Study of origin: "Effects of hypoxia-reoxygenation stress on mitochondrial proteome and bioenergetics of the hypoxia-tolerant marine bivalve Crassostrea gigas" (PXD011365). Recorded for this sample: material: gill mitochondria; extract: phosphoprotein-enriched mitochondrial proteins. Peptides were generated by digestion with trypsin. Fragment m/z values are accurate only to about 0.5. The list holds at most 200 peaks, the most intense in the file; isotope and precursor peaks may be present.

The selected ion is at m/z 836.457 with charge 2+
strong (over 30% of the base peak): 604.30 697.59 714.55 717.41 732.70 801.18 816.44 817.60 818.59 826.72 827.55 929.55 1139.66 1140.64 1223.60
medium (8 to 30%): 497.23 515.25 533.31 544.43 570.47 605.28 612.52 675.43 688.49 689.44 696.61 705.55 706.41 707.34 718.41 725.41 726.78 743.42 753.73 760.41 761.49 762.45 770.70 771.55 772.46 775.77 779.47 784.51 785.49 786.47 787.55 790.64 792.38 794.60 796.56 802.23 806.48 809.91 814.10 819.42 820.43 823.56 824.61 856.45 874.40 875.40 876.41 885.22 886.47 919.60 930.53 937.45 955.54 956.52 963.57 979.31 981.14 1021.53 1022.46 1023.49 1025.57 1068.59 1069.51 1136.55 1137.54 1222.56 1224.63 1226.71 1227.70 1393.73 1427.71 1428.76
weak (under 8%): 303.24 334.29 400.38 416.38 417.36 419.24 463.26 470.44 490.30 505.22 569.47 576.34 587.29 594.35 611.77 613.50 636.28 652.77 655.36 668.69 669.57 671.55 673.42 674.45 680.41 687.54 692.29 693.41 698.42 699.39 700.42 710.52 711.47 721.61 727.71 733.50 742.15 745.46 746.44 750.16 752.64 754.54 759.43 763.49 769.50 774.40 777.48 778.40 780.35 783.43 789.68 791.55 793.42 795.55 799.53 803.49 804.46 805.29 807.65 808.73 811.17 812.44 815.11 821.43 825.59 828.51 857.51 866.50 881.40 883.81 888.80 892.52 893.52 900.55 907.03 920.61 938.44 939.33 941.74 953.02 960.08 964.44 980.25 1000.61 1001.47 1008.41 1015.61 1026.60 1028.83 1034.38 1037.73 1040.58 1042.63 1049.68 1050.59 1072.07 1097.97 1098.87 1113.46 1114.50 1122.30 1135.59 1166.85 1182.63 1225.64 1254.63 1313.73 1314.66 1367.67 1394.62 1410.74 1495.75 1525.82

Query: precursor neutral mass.
1670.899 Da, i.e. (m/z − 1.00728) × 2.

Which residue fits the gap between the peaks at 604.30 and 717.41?
Difference 113.11, in line with leucine or isoleucine (L/I) (residue mass 113.08).

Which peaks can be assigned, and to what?
m/z 490.30: y4
m/z 604.30: y5
m/z 717.41: y6
m/z 816.44: y7
m/z 929.55: y8
m/z 1042.63: y9
m/z 1139.66: y10
m/z 570.47: y10++
m/z 1226.71: y11
m/z 1313.73: y12
m/z 1427.71: y14
m/z 714.55: y14++
m/z 533.31: b6
m/z 743.42: b8
m/z 856.45: b9
m/z 955.54: b10
m/z 1068.59: b11
m/z 1182.63: b12
m/z 1525.82: b15
m/z 587.29: y5-NH3
m/z 1025.57: y9-NH3
m/z 1410.74: y14-NH3
m/z 515.25: b6-H2O
m/z 725.41: b8-H2O
m/z 937.45: b10-H2O
m/z 1050.59: b11-H2O
m/z 505.22: a6
m/z 605.28: y5 13C
m/z 718.41: y6 13C
m/z 817.60: y7 13C
m/z 857.51: b9 13C
m/z 930.53: y8 13C
m/z 938.44: b10-H2O 13C
m/z 956.52: b10 13C
m/z 1026.60: y9-NH3 13C
m/z 1069.51: b11 13C
m/z 1140.64: y10 13C
m/z 1227.70: y11 13C
m/z 1314.66: y12 13C
m/z 1428.76: y14 13C

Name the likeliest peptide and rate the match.
#1 MIGGSSPIIVLNQNTK | 0.99

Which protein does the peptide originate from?
T-complex protein 1 subunit gamma (CGI_10004346, K1R466), residues 1 to 16; the same sequence is also encoded elsewhere (other genes: 1).

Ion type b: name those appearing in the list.
b6, b8, b9, b10, b11, b12 and b15.

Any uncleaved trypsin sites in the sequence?
Missed cleavages: none.

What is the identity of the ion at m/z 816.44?
m/z 816.44 corresponds to y7, i.e. the last 7 residues (VLNQNTK), charge 1+.